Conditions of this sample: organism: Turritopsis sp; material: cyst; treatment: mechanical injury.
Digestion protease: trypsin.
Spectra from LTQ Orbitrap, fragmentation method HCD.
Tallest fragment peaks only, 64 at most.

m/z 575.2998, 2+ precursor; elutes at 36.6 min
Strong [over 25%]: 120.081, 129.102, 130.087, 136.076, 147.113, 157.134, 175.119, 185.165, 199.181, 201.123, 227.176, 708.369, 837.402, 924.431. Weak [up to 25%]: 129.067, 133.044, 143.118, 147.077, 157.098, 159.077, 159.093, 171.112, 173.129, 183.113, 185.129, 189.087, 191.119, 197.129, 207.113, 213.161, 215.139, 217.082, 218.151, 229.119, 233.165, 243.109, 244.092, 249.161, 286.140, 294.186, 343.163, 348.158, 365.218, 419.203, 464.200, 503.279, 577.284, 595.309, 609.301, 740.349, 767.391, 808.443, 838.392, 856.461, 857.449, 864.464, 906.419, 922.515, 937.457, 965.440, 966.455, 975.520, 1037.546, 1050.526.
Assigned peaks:
120.081  imm. F
129.102  a2
157.098  b2
175.119  y1
244.092  GEG internal
286.140  b3
343.163  b4
348.158  EFA internal
609.301  y5
708.369  y6
864.464  y8
1050.526  y10
Match: VGEGVVEFASR, very strong, 99%
Mods: none
Intensity explained: 25%
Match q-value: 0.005